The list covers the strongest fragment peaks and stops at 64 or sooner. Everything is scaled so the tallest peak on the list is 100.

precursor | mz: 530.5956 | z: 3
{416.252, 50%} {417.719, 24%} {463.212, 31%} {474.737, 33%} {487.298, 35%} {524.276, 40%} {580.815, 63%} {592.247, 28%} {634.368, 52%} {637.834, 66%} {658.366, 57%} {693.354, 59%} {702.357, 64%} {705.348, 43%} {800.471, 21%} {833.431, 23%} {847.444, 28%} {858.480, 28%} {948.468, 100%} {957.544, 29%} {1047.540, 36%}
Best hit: DAENLVDKLEDNSK (prob. 0.99)
PTMs: none
Elemental formula: C65H108N18O28
Calculated mass: 1588.7580 Da
Precursor error: +4.4 ppm
Cleavages seen: 9 of 13
Measured neutral mass: 1588.765 Da
Matched peaks: {"463.21": "y4", "592.25": "y5", "705.35": "y6", "833.43": "y7", "948.47": "y8", "474.74": "y8^2", "1047.54": "y9", "524.28": "y9^2", "580.82": "y10^2", "637.83": "y11^2", "702.36": "y12^2", "693.35": "y12-18^2"}

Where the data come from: Origin (species): Arabidopsis thaliana. Experimental condition: strain: Col-0; time: 2.5 weeks growth; medium: soil, 16 hour photoperiod. Cleaved with trypsin. The instrument was Q Exactive.